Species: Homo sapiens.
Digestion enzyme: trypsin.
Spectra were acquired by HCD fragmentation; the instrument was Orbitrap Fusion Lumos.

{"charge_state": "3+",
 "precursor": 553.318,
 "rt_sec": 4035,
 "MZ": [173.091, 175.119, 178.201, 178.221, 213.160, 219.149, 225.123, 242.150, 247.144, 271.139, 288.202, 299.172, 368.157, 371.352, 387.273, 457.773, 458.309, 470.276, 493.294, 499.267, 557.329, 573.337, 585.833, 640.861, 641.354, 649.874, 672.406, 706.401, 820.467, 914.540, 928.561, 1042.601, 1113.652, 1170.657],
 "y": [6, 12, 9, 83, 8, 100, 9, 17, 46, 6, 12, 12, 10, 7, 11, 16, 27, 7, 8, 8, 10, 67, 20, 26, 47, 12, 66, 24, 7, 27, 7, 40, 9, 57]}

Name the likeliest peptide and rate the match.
{"FVIQGAGAK(+114.04)VDAVIR": "confident"}

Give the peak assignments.
175.119 -> y1; 288.202 -> y2; 387.273 -> y3; 458.309 -> y4; 573.337 -> y5; 672.406 -> y6; 914.540 -> y7; 457.773 -> y7++; 493.294 -> y8++; 1042.601 -> y9; 1113.652 -> y10; 557.329 -> y10++; 1170.657 -> y11; 585.833 -> y11++; 706.401 -> y13++; 247.144 -> b2; 640.861 -> y12-H2O++; 641.354 -> y12-NH3++; 470.276 -> b4-H2O; 219.149 -> a2; 213.160 -> VI internal; 242.150 -> IQ internal; 299.172 -> IQG internal

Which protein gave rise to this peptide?
Stalled ribosome sensor GCN1 (GCN1, Q92616), residues 2410 to 2424.

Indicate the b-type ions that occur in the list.
b2.

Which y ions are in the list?
y1, y2, y3, y4, y5, y6, y7, y8, y9, y10, y11 and y13.

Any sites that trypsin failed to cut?
No missed cleavages.